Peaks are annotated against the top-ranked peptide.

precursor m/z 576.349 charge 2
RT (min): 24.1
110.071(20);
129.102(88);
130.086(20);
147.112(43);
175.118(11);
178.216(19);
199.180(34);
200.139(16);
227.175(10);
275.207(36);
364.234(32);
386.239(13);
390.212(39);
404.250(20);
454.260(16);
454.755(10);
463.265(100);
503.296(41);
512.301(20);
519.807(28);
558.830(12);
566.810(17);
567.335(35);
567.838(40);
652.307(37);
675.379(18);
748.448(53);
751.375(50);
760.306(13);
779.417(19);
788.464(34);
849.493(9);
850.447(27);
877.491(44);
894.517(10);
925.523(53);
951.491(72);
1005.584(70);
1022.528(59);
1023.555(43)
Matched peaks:
110.07  immonium H
129.10  y(1)-H2O
130.09  y(1)-NH3
147.11  y(1)
199.18  a(2)
227.18  b(2)
275.21  y(2)
364.23  b(3)
386.24  y(3)-H2O
404.25  y(3)
454.26  y(7)-H2O++
454.76  y(7)-NH3++
463.27  y(7)++
503.30  b(8)++
519.81  y(8)++
567.84  precursor-NH3++
675.38  y(5)
748.45  b(6)
788.46  y(6)
849.49  a(7)
877.49  b(7)
925.52  y(7)
1005.58  b(8)
First choice: LLHIRDEKK
Est. probability: 0.99
Also possible: none
Mods: none
Chemical formula: C51H90N16O14
Explained intensity: 63%
Bond coverage: 7 of 8
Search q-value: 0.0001
Precursor neutral mass: 1150.683 Da
Probably mixed in: KATVVYQGER, 2+, precursor 575.81. Ions: y(1) 175.12, b(2) 200.14, y(5) 652.31, y(6) 751.38, y(7) 850.45, y(8) 951.49, y(9) 1022.53

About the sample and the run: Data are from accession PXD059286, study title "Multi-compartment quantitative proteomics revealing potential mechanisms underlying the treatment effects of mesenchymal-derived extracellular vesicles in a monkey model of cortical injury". organism=Macaca mulatta. Experimental condition: material: depleted plasma; health: cortical injury of primary motor cortex; time: 14 days after injury (before second infusion). Digested with trypsin. Mass spectrometer: Orbitrap Fusion Lumos. Fragmentation method: HCD.